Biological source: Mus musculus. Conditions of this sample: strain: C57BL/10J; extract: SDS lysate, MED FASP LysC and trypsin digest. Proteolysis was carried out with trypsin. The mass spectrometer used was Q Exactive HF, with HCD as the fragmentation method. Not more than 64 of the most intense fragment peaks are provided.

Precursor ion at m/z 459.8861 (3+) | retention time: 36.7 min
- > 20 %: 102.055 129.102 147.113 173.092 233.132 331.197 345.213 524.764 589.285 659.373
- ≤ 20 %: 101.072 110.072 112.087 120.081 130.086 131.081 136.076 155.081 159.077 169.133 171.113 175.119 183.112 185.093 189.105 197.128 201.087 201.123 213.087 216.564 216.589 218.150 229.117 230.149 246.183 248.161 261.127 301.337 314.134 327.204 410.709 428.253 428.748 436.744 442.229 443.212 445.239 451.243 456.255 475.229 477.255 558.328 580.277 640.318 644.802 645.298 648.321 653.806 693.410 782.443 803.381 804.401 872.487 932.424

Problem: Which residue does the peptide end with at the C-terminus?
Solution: Arginine, written R.

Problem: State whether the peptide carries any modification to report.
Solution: No modification to report.

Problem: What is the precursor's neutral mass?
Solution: The expression (m/z − 1.00728) × 3 evaluates to 1376.636 Da.

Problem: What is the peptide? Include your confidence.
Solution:
1. AEEVEYYYRR (0.99)

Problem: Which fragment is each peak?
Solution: 102.055 = immonium E; 112.087 = immonium R-NH3; 136.076 = immonium Y; 173.092 = a2; 175.119 = y1; 201.087 = b2; 410.709 = y5^2+; 475.229 = y6^2+; 477.255 = y3-NH3; 524.764 = y7^2+; 580.277 = y8-H2O^2+; 589.285 = y8^2+; 640.318 = y4-NH3; 644.802 = y9-H2O^2+; 645.298 = y9-NH3^2+; 653.806 = y9^2+; 803.381 = y5-NH3; 932.424 = y6-NH3
Another precursor seems to contribute: M(+15.99)LTINPSK/2 at m/z 460.25, with 147.113 = y1; 261.127 = b2; 331.197 = y3; 445.239 = y4; 558.328 = y5; 659.373 = y6